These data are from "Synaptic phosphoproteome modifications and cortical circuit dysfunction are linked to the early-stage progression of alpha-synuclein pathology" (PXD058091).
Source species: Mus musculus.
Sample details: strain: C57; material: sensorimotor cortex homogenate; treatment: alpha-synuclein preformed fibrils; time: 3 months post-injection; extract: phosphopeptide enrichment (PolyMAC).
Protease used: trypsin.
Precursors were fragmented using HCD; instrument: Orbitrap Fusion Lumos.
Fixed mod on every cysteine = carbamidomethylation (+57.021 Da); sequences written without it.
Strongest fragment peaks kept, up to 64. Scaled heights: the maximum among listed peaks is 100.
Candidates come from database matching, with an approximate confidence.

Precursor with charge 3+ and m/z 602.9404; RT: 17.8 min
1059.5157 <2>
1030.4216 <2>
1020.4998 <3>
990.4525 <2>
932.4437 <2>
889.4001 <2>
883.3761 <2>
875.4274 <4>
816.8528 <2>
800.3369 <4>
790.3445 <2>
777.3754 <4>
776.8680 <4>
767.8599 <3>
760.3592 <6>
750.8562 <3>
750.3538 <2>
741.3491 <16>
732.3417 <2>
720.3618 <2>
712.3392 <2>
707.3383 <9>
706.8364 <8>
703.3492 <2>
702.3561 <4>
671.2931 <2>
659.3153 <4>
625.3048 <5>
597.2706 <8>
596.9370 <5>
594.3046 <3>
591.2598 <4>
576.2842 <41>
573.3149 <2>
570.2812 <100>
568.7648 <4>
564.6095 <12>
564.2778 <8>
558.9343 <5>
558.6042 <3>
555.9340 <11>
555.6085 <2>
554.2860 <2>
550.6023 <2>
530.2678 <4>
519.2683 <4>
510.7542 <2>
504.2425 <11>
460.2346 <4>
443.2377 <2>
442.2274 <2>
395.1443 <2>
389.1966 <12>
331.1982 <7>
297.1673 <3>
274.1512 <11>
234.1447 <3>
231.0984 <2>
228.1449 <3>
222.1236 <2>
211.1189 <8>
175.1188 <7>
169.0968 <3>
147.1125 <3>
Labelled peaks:
ion	m/z
y1+ +R	175.12
y4++ +SRE	274.15
y6++ +TE	389.20
y8++ +TE	504.24
y9++ +E	568.76
y10++ +I	625.30
y11++ +Y	706.84
y12++ +S(ph)	790.34
b2+ +AR	228.14
b3+ +S(ph)	395.14
b5+ +YI	671.29
b6+ +E	800.34
b8+ +TE	1030.42
b13++	816.85
y3-NH3+	443.24
y3-NH3++	222.12
y4-NH3+	530.27
y5-NH3+	659.32
y6-NH3+	760.36
y7-NH3+	889.40
y8-NH3+	990.45
y12-H3PO4++	741.35
b2-NH3+	211.12
b3-H3PO4+	297.17
b4-H3PO4+	460.23
b5-H3PO4+	573.31
b6-H3PO4+	702.36
b7-H2O+	883.38
b8-H3PO4+	932.44
b13-H3PO4++	767.86
prec-H3PO4+++	570.28
prec-H2O+++	596.94
prec-NH3+++	597.27
internal ET	231.10
y11++ iso1	707.34
Candidates, best first:
- ARS(ph)YIETETESRER | 0.99
Modifications: phosphorylation on S3 | Molecular formula: C70H116N23O31P | Intensity explained: 65% | Bonds covered: 8 of 13 | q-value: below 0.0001 | Protein: Ankyrin-2 (Ank2, Q8C8R3) | Protein positions: 3360-3373 | Residues the ladder does not order: A1-R2, T7-E8, T9-E10, S11-E13